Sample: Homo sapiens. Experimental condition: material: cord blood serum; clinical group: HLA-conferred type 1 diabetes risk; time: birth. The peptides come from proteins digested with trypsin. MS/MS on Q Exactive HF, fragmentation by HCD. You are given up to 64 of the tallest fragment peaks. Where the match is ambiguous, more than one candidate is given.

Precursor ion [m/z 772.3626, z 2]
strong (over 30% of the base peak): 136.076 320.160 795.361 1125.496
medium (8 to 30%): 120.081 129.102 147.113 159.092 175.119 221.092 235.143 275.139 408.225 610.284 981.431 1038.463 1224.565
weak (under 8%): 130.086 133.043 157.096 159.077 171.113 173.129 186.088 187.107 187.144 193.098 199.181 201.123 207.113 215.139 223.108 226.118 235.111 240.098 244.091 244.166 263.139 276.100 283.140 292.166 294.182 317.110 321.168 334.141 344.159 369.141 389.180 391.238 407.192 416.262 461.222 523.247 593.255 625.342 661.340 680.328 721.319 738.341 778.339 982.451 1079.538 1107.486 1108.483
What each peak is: y1 +K at 147.113 | y2 +F at 294.182 | y3 +N at 408.225 | y4 +D at 523.247 | y5 +S at 610.284 | y6 +Q at 738.341 | y7 +G at 795.361 | y9 +GW at 1038.463 | y10 +S at 1125.496 | y11 +V at 1224.565 | b2 +VG at 157.096 | b3 +Y at 320.160 | y1-NH3 at 130.086 | y5-NH3 at 593.255 | y6-NH3 at 721.319 | y7-NH3 at 778.339 | y7-H2O++ at 389.180 | y10-H2O at 1107.486 | a2 at 129.102 | a3 at 292.166 | int. GQ at 186.088 | int. VS at 187.107 | int. GY-CO at 193.098 | int. GY at 221.092 | int. YV-CO at 235.143 | int. YV at 263.139 | int. SDN at 317.110 | int. GYVS at 407.192 | imm F at 120.081 | imm Y at 136.076 | imm W at 159.092
Hits: {"VGYVSGWGQSDNFK": "99%"}
PTMs: none
Formula: C70H98N18O22
Matched intensity: 74%
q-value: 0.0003
Source protein: Haptoglobin-related protein (HPR, P00739)
Residues: 220-233
Organism: Homo sapiens
Observed mass: 1542.711 Da
Order taken from the database: V1-G2, G6-W7